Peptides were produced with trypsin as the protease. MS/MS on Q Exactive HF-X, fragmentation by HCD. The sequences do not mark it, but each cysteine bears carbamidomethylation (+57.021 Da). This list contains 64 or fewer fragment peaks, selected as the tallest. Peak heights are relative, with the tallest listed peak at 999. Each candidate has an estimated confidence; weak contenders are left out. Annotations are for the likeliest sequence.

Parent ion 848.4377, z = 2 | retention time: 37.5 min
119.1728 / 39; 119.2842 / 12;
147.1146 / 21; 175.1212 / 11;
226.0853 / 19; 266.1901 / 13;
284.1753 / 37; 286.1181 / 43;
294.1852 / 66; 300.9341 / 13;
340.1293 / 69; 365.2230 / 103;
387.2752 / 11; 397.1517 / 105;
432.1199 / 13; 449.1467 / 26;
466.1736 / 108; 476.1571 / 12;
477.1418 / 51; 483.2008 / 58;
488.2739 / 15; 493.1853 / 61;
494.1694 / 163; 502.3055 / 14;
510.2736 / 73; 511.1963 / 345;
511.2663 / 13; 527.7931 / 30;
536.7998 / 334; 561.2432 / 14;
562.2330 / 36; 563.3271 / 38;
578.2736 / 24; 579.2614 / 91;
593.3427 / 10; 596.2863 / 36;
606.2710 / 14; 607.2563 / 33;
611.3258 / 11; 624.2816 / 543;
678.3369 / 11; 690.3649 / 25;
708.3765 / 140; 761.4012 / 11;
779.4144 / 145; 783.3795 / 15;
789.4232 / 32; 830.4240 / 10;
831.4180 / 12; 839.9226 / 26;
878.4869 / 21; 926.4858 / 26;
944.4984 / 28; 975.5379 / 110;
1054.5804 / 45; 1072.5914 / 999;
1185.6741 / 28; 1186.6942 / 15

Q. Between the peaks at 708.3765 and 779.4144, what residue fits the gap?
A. The gap comes to 71.0379. The residue that fits is alanine (A), residue mass 71.0371.

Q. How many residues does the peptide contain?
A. 16 residues in total.

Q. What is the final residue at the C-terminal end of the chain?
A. Lysine, i.e. K.

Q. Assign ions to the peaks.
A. {"147.1146": "y1", "226.0853": "b2", "284.1753": "y2", "286.1181": "int. NNG", "294.1852": "int. PPV", "340.1293": "b3", "365.2230": "int. PPVA", "397.1517": "b4", "483.2008": "a5", "488.2739": "y9 2+", "493.1853": "b5-H2O", "494.1694": "b5-NH3", "510.2736": "y4", "511.1963": "b5", "527.7931": "y10-H2O 2+", "536.7998": "y10 2+", "563.3271": "int. PPVAPT", "593.3427": "y11 2+", "596.2863": "a6", "606.2710": "b6-H2O", "607.2563": "b6-NH3", "611.3258": "y5", "624.2816": "b6", "690.3649": "y6-H2O", "708.3765": "y6", "761.4012": "y7-H2O", "779.4144": "y7", "839.9226": "precursor-NH3 2+", "878.4869": "y8", "975.5379": "y9", "1054.5804": "y10-H2O", "1072.5914": "y10", "1185.6741": "y11"}

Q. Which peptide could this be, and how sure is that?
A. [-17.0265]-QNNGNIPPVAPTPEHK
Probability correct: 99%